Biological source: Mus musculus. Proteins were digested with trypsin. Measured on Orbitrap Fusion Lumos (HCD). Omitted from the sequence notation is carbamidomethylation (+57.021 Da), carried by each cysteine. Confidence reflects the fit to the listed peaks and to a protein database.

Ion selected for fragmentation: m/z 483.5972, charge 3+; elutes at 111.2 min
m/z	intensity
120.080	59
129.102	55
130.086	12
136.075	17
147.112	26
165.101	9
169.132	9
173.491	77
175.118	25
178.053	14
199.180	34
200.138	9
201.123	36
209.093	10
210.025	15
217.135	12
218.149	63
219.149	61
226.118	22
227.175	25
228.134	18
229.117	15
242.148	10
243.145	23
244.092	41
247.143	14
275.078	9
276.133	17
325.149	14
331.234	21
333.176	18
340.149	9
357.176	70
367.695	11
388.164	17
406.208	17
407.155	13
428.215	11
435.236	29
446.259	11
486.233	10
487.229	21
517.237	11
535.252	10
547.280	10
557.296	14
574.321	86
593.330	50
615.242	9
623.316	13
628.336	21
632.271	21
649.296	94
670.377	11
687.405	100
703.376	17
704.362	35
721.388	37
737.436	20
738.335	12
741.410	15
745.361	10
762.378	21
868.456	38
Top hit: NKYQDILNEIAK
ID confidence: 99%
PTMs: none
Molecular formula: C64H105N17O21
Precursor error: +1.8 ppm
Matched intensity: 47%
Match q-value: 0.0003
From protein: Ras GTPase-activating-like protein IQGAP2 (Iqgap2, Q3UQ44)
Residues: 1391-1402
Precursor neutral mass: 1447.770 Da
Order not fixed by the main ion series: N1-K2, Q4-D5, N8-E9
Annotation: 147.112 y1 | 218.149 y2 | 331.234 y3 | 574.321 y5 | 687.405 y6 | 243.145 b2 | 406.208 b3 | 649.296 b5 | 325.149 b5^2+ | 762.378 b6 | 129.102 y1-18 | 130.086 y1-17 | 200.138 y2-18 | 201.123 y2-17 | 557.296 y5-17 | 670.377 y6-17 | 226.118 b2-17 | 517.237 b4-17 | 632.271 b5-17 | 745.361 b6-17 | 357.176 int(QDI) | 407.155 int(YQD) | 428.215 int(NEIA) | 535.252 int(KYQD) | 136.075 immonium Y